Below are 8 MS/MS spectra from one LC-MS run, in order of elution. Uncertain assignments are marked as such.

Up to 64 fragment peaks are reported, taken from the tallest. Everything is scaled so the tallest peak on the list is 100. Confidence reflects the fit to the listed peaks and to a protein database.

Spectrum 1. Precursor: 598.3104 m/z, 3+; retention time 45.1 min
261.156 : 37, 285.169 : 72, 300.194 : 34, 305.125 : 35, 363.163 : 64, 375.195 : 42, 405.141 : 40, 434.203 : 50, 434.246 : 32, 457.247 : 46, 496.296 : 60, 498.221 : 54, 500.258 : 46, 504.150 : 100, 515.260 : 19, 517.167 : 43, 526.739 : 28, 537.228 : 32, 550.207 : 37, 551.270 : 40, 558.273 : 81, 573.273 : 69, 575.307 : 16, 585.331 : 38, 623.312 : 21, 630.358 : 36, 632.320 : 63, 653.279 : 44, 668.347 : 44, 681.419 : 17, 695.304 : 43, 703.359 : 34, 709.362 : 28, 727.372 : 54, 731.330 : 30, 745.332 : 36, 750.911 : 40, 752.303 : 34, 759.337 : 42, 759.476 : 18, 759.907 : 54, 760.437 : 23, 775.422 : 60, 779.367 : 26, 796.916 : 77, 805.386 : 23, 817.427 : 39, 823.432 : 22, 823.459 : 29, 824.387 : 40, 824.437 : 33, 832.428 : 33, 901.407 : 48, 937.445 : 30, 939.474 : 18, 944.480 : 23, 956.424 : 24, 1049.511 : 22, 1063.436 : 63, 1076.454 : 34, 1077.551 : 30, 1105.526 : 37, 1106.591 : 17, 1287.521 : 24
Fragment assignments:
| m/z | ion |
|---|---|
| 575.307 | y4 |
| 817.427 | y6 +LE |
| 1105.526 | y9 +GC(cam)A |
| 823.432 | y14 2+ |
| 363.163 | b3 +FQS |
| 558.273 | y4-NH3 |
ID: FQSIVIGC(cam)ALED(cam)QKK
Conf.: 20%
Runners-up: FQSIVIGC(cam)ALEDQK(cam)K (prob. 10%); something else (prob. 70%)
The site of the modification is ambiguous.

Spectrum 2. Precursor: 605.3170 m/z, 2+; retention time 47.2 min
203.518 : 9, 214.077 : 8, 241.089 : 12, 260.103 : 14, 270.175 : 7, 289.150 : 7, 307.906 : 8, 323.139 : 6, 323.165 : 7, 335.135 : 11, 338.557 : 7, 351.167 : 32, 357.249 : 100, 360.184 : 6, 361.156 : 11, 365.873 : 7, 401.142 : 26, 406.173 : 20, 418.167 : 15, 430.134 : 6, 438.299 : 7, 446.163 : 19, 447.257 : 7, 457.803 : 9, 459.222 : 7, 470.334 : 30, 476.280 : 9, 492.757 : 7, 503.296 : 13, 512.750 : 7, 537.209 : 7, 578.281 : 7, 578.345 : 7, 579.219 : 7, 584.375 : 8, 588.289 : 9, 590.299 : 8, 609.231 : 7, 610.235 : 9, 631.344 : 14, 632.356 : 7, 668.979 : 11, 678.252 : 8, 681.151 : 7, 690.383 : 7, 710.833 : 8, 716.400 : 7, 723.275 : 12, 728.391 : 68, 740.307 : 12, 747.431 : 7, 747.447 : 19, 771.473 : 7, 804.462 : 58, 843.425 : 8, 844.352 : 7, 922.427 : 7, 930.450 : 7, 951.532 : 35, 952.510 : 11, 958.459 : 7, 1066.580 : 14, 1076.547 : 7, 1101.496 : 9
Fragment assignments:
| m/z | ion |
|---|---|
| 357.249 | y3 +PLK |
| 470.334 | y4 +I |
| 584.375 | y5 +N |
| 747.447 | y6 +Y |
| 804.462 | y7 +G |
| 951.532 | y8 +F |
| 406.173 | b3 +(cam)-SNF |
| 740.307 | b6 +GYN |
| 241.089 | b2-H2O |
| 446.163 | b4-NH3 |
| 609.231 | b5-NH3 |
| 723.275 | b6-NH3 |
| 335.135 | GYN internal |
ID: (cam)-SNFGYNIPLK
Conf.: 75%
Runners-up: something else (prob. 25%)

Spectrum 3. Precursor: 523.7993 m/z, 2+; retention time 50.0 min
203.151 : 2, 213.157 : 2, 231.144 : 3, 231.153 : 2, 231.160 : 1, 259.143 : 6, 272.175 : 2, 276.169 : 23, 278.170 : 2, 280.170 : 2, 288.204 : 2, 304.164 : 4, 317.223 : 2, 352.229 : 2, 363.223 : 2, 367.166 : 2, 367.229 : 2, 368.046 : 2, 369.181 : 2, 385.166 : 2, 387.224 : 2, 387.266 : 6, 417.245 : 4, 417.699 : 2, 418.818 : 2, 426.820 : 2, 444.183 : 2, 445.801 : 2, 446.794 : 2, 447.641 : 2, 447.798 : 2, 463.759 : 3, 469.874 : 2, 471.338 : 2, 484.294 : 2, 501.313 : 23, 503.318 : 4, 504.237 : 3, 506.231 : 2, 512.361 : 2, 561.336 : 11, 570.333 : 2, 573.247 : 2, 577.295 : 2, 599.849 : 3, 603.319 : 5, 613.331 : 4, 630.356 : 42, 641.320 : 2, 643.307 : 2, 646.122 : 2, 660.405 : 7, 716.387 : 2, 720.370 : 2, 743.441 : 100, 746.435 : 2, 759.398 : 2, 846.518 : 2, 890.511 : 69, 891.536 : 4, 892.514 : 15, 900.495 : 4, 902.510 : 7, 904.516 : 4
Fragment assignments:
| m/z | ion |
|---|---|
| 288.204 | y2 +IR |
| 387.266 | y3 +V |
| 501.313 | y4 +N |
| 630.356 | y5 +E |
| 743.441 | y6 +L |
| 890.511 | y7 +F |
| 304.164 | b2 +(cam)-VF |
| 417.245 | b3 +L |
| 759.398 | b6 +ENV |
| 484.294 | y4-NH3 |
| 613.331 | y5-NH3 |
| 363.223 | y6-H2O 2+ |
| 643.307 | b5-NH3 |
| 276.169 | a2 |
| 213.157 | VI internal |
ID: (cam)-VFLENVIR
Conf.: 85%
Runners-up: something else (prob. 15%)

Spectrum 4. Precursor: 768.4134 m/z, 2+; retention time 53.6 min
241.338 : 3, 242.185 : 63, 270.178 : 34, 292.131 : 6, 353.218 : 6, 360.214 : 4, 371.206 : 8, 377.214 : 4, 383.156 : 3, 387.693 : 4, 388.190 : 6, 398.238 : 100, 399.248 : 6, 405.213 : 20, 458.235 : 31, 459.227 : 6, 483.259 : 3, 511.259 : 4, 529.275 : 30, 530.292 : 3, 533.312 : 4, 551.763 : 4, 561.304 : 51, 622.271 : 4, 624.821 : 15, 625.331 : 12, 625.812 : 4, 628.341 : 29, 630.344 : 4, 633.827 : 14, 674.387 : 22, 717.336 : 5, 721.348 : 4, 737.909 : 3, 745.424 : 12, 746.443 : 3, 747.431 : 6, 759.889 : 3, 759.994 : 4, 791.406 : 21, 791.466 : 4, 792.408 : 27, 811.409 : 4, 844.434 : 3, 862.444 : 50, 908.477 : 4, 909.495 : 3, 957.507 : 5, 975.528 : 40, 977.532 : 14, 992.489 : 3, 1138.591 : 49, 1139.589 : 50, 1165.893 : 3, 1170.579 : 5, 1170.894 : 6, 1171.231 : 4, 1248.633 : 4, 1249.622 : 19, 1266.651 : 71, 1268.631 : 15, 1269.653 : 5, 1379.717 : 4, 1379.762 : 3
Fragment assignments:
| m/z | ion |
|---|---|
| 371.206 | y3 +SHK |
| 458.235 | y4 +S |
| 529.275 | y5 +A |
| 628.341 | y6 +V |
| 791.406 | y7 +Y |
| 862.444 | y8 +A |
| 975.528 | y9 +L |
| 1138.591 | y10 +Y |
| 1266.651 | y11 +Q |
| 633.827 | y11 2+ |
| 1379.717 | y12 +I |
| 270.178 | b2 +(cam)-VI |
| 398.238 | b3 +Q |
| 561.304 | b4 +Y |
| 674.387 | b5 +L |
| 745.424 | b6 +A |
| 908.477 | b7 +Y |
| 511.259 | y5-H2O |
| 387.693 | y7-NH3 2+ |
| 844.434 | y8-H2O |
| 957.507 | y9-H2O |
| 1248.633 | y11-H2O |
| 1249.622 | y11-NH3 |
| 624.821 | y11-H2O 2+ |
| 242.185 | a2 |
| 533.312 | a4 |
| 292.131 | QY internal |
| 405.213 | IQY internal |
| 1139.589 | y10 13C |
ID: (cam)-VIQYLAYVASSHK
Conf.: 90%

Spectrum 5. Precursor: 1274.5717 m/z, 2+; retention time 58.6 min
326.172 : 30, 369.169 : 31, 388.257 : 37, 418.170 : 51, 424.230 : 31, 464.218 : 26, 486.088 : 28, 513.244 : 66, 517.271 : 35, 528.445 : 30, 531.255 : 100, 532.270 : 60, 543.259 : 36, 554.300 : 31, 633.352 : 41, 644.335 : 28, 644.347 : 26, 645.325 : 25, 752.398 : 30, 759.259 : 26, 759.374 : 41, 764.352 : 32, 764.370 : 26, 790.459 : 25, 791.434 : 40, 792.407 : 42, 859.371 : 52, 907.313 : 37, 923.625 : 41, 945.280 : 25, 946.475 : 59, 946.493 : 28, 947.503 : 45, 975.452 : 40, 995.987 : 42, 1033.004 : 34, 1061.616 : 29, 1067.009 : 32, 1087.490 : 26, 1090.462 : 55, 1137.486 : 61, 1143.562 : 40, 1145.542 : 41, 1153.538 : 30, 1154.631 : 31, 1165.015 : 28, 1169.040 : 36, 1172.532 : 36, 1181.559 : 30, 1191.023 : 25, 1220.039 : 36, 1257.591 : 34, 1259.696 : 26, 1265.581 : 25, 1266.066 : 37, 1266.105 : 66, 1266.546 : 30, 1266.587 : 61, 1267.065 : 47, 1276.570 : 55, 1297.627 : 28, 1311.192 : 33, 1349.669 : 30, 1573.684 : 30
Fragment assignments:
| m/z | ion |
|---|---|
| 388.257 | y3 +LQK |
| 791.434 | y8 |
| 1181.559 | y11 +TC(cam)E |
| 1573.684 | y14 +DYN |
| 418.170 | b3 +(cam)-LC(cam)S |
| 531.255 | b4 +L |
| 644.347 | b5 +L |
| 759.374 | b6 +D |
| 975.452 | b8 +SE |
| 1090.462 | b9 +D |
| 513.244 | b4-H2O |
| 1265.581 | p-H2O 2+ |
| 1266.066 | p-NH3 2+ |
ID: (cam)-LC(cam)SLLDSEDYNTC(cam)EGAFGALQK
Conf.: 40%
Runners-up: something else (prob. 60%)

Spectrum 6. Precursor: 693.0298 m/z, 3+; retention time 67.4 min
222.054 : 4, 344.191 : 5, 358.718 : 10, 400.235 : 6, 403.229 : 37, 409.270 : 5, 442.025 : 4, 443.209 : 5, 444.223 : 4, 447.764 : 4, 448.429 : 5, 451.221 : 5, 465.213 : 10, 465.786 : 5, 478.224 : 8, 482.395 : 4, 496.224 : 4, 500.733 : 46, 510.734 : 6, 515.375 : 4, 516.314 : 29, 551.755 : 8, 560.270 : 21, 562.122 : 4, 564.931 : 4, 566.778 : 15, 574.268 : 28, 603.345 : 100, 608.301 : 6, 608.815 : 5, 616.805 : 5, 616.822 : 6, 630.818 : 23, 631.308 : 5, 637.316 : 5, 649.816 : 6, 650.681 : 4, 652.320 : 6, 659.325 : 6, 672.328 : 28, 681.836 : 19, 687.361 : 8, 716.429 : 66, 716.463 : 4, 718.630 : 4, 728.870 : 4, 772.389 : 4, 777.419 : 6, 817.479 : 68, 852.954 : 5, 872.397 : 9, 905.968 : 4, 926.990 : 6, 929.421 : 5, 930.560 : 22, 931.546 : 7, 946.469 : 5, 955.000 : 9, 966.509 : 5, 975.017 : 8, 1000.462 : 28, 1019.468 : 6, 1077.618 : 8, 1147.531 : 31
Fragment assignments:
| m/z | ion |
|---|---|
| 403.229 | y3 +LDR |
| 516.314 | y4 +I |
| 603.345 | y5 +S |
| 716.429 | y6 +L |
| 358.718 | y6 2+ |
| 817.479 | y7 +T |
| 930.560 | y8 +L |
| 465.786 | y8 2+ |
| 1077.618 | y9 +F |
| 852.954 | y16 2+ |
| 975.017 | y18 2+ +PF |
| 444.223 | b4 |
| 652.320 | b6 +AH |
| 872.397 | b8 +GY |
| 929.421 | b9 +G |
| 465.213 | b9 2+ |
| 1000.462 | b10 +A |
| 500.733 | b10 2+ |
| 1147.531 | b11 +F |
| 574.268 | b11 2+ |
| 630.818 | b12 2+ +L |
| 400.235 | y7-H2O 2+ |
| 966.509 | y18-NH3 2+ |
| 672.328 | b13-H2O 2+ |
| 728.870 | b14-H2O 2+ |
| 772.389 | b15-H2O 2+ |
| 687.361 | p-NH3 3+ |
ID: (cam)-APFAAHGYGAFLTLSILDR
Conf.: 50%
Runners-up: something else (prob. 50%)

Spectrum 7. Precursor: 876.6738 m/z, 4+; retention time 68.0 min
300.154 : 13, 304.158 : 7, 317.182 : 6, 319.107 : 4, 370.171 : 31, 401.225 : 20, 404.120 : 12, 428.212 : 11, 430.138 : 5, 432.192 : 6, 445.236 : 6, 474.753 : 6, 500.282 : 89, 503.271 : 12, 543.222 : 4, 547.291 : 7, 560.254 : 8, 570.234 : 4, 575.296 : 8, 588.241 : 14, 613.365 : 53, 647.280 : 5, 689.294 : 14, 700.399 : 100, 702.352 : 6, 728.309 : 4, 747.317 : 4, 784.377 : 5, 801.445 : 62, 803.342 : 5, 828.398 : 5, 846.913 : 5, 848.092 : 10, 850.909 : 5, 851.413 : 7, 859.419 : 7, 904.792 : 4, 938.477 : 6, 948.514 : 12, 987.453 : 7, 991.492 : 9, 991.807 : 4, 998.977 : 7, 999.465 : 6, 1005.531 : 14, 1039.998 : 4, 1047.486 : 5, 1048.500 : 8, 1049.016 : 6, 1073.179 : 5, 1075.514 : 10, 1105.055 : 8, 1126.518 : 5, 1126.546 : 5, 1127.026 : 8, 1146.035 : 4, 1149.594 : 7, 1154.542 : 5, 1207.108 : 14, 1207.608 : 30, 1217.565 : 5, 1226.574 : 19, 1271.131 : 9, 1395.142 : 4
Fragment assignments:
| m/z | ion |
|---|---|
| 300.154 | b3 +LAD |
| 428.212 | b4 +Q |
| 588.241 | b5 +C(cam) |
| 689.294 | b6 +T |
| 987.453 | b9 +GLQ |
| 1149.594 | y10-NH3 |
| 575.296 | y10-NH3 2+ |
| 570.234 | b5-H2O |
| 728.309 | b7-H2O |
ID: LADQC(cam)TGLQGFLVFHSFGGGTGSGFTSLLMERL
Conf.: 45%
Runners-up: something else (prob. 55%)

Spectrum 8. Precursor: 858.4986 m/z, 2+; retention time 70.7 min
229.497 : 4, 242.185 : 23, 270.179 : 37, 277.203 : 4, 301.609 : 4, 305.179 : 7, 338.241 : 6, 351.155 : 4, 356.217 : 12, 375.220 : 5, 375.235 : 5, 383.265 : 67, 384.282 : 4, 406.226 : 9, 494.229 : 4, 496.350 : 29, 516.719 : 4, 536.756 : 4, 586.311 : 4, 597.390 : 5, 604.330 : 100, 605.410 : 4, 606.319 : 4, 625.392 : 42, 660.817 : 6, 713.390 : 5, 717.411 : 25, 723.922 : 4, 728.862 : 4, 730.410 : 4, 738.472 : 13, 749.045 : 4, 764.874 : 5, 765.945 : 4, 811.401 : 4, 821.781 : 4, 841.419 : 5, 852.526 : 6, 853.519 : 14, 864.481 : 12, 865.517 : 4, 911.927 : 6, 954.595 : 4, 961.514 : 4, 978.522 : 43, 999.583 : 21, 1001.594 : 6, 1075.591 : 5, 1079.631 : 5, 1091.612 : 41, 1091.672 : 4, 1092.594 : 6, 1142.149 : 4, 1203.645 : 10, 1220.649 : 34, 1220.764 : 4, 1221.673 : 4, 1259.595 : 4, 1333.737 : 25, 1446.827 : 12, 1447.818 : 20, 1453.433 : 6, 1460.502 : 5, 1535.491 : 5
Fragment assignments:
| m/z | ion |
|---|---|
| 305.179 | y3 +GTK |
| 406.226 | y4 +T |
| 604.330 | y6 +PT |
| 717.411 | y7 +L |
| 864.481 | y8 +F |
| 978.522 | y9 +N |
| 1091.612 | y10 +L |
| 1220.649 | y11 +E |
| 1333.737 | y12 +L |
| 1446.827 | y13 +L |
| 723.922 | y13 2+ |
| 270.179 | b2 +(cam)-LV |
| 383.265 | b3 +L |
| 496.350 | b4 +L |
| 625.392 | b5 +E |
| 738.472 | b6 +L |
| 852.526 | b7 +N |
| 999.583 | b8 +F |
| 586.311 | y6-H2O |
| 961.514 | y9-NH3 |
| 1203.645 | y11-NH3 |
| 242.185 | a2 |
| 356.217 | LLE internal |
| 1447.818 | y13 13C |
ID: (cam)-LVLLELNFLPTTGTK
Conf.: 75%
Runners-up: something else (prob. 25%)

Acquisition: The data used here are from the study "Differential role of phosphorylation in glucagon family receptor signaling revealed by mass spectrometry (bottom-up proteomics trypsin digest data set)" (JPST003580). Species: Homo sapiens. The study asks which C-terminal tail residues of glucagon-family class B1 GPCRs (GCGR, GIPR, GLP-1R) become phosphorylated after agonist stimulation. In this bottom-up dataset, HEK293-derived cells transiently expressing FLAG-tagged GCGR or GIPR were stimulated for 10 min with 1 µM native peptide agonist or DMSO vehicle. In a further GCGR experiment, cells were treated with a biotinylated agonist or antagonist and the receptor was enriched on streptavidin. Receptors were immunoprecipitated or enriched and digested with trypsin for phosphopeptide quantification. Experimental condition: strain: FreeStyle 293-F; material: cells; treatment: vehicle (DMSO); time: 10 min. Digest: trypsin.